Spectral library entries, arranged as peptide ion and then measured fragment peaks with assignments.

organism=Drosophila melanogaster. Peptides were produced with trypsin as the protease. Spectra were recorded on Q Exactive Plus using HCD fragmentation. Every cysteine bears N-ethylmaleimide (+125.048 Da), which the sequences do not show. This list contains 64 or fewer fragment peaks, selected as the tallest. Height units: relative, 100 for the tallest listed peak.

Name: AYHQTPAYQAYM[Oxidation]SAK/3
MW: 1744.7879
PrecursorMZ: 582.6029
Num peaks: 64
129.102 7 y1-H2O
136.076 100 immonium Y
141.102 3
147.113 6 y1
173.129 8
175.119 6
181.097 5
187.144 2
225.099 2
230.081 5
237.124 6
262.151 3
278.114 4
292.129 5 YQ internal
305.182 4 y3
327.654 3
340.661 2 b6-H2O(2+)
349.667 3 b6(2+)
358.690 4
363.199 5
367.175 3 HQT internal
371.189 2
372.167 5 b3
386.183 3
398.687 4 y7-H2O(2+)
414.207 2
423.713 2
450.230 6
452.218 3 y4
466.718 4 b8(2+)
471.706 4
481.741 3
500.227 5 b4
507.253 29
544.252 3
551.283 4 y5-CH4SO
601.273 15 b5
613.272 4
615.281 14 y5
622.279 22
622.322 8 y6-CH4SO
631.283 5
649.282 4
686.318 27 y6
708.350 3
718.312 3
719.297 9
726.356 7
733.351 4
736.322 29
744.367 6
750.378 3 y7-CH4SO
769.363 25 b7
797.349 9 y7-NH3
809.393 2
814.377 9 y7
827.405 14
845.416 9
882.357 5
899.385 9
914.423 2 b8-H2O
932.424 6 b8
949.444 2
990.470 2
Confidence: 99%